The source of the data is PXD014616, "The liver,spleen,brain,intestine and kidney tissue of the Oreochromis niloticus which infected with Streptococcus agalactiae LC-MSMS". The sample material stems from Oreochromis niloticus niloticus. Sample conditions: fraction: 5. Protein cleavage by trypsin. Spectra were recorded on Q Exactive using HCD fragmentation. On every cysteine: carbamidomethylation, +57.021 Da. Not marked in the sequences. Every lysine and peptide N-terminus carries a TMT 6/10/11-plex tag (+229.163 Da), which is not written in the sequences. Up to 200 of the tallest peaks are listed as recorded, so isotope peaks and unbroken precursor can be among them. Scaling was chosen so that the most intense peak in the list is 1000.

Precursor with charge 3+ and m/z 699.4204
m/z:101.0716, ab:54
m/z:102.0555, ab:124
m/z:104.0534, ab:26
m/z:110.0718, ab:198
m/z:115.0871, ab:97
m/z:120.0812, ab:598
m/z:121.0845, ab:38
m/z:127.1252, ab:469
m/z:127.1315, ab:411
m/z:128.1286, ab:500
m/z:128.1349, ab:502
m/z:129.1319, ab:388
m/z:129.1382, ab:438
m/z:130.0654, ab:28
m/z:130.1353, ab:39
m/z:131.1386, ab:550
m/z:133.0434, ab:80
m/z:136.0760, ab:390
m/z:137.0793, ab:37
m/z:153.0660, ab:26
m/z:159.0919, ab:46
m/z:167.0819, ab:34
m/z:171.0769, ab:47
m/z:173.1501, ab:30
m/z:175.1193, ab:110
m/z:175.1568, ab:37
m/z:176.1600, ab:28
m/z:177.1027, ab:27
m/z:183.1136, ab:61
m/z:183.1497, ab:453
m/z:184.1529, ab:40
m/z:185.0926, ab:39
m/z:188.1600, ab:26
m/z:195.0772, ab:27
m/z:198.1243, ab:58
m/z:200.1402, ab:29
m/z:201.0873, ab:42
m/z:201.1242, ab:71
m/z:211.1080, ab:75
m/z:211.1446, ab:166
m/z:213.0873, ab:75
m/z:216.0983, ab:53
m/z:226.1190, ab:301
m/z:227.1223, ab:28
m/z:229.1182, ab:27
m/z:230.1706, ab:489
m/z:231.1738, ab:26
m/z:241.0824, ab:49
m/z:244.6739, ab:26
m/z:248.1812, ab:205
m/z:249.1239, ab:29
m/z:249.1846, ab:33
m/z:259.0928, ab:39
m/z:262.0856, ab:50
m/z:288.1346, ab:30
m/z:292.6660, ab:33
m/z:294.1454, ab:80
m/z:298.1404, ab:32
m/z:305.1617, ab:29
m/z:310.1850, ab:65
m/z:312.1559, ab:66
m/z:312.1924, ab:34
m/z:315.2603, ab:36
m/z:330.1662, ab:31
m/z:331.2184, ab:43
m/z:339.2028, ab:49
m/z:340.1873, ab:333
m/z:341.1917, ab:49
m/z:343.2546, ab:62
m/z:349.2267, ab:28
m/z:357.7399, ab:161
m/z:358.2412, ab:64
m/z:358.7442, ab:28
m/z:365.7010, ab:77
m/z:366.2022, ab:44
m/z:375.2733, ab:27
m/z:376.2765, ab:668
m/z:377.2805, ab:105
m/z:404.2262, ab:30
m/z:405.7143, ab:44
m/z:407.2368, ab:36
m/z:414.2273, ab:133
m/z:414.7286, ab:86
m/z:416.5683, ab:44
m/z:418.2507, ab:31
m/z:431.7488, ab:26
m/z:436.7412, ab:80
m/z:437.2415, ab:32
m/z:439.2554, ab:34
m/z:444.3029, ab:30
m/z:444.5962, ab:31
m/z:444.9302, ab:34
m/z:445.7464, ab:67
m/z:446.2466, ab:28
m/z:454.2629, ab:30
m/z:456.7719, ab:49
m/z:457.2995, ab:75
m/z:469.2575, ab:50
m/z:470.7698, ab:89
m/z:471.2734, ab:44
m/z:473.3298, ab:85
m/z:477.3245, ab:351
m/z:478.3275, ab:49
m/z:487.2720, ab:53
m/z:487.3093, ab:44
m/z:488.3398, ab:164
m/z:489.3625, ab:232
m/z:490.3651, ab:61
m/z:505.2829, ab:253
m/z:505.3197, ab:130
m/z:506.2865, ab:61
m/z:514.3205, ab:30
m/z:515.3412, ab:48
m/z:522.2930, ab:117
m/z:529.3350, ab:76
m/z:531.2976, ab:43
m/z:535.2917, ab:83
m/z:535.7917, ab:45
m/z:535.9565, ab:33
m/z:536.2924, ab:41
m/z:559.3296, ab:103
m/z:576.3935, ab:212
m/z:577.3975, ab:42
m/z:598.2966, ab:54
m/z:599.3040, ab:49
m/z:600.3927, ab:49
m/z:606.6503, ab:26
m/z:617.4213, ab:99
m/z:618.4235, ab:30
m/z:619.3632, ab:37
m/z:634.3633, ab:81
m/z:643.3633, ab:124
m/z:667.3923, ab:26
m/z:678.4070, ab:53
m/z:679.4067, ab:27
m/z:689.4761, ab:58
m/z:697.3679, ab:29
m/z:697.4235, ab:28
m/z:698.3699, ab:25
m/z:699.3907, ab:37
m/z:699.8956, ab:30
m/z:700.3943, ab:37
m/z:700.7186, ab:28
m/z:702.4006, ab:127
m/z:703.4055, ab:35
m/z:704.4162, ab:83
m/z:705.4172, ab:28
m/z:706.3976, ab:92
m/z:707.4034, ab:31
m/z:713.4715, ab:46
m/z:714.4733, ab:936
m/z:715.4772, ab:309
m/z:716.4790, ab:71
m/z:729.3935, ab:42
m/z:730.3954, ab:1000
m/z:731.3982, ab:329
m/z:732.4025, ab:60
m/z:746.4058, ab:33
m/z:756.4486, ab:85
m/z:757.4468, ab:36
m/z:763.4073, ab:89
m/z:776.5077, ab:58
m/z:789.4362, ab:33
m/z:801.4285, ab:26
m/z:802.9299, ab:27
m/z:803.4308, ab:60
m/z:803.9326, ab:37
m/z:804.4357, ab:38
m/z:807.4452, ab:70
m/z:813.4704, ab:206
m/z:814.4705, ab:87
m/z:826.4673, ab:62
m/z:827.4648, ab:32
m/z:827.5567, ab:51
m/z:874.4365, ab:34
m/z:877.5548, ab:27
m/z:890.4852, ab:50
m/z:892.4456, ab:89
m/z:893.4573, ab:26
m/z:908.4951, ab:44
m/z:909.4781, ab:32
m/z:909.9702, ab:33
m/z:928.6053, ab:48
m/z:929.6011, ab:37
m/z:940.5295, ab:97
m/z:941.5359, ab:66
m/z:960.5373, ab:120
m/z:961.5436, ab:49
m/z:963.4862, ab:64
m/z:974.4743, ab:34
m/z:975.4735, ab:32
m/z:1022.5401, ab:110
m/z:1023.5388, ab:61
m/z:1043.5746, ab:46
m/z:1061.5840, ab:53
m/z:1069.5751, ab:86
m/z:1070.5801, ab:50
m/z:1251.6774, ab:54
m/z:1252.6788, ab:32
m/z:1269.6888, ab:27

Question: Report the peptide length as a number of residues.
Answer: Length: 15 residues.

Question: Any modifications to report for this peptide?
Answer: No, none.

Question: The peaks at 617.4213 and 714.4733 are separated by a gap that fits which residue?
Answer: The spacing comes out at 97.0520. That corresponds to proline (P), residue mass 97.0528.

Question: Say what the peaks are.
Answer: y1 (376.2765) | y2 (489.3625) | y3 (617.4213) | y4 (714.4733) | y4++ (357.7399) | y5 (827.5567) | y6 (928.6053) | b1 (331.2184) | b2 (418.2507) | b3 (505.2829) | b5 (730.3954) | b7 (940.5295) | b8 (1069.5751) | b10 (1269.6888) | y3-NH3 (600.3927) | y4-NH3++ (349.2267) | b3-H2O (487.2720) | b10-H2O (1251.6774) | a5 (702.4006) | internal EVT-H2O (312.1559) | internal TLP (312.1924) | internal EVT (330.1662) | internal QPI (339.2028) | internal PIE (340.1873) | internal PIEV (439.2554) | imm(Q) (101.0716) | imm(E) (102.0555) | cleaved tag (230.1706) | reporter (127.1252) | reporter (127.1315) | reporter (128.1286) | reporter (128.1349) | reporter (129.1319) | reporter (129.1382) | reporter (130.1353) | reporter (131.1386) | cleaved tag isotope (231.1738) | internal PIE isotope (341.1917) | y4++ isotope (358.2412) | y4++ 2nd isotope (358.7442) | y1 isotope (377.2805) | y2 isotope (490.3651) | b3 isotope (506.2865) | y3 isotope (618.4235) | a5 isotope (703.4055) | y4 isotope (715.4772) | y4 2nd isotope (716.4790) | b5 isotope (731.3982) | b5 2nd isotope (732.4025) | y6 isotope (929.6011) | b7 isotope (941.5359) | b8 isotope (1070.5801) | b10-H2O isotope (1252.6788)

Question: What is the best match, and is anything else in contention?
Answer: TSSPQPIEVTLPQIK
Reliability: 99%
Likely co-fragmented peptide: ISEFTTNLAEEEEK/3 at m/z 700.04, with y2 (505.3197) | b3 (559.3296) | y3 (634.3633) | b4 (706.3976) | y4 (763.4073) | b5 (807.4452) | y5 (892.4456) | b6 (908.4951) | y6 (963.4862) | b7 (1022.5401)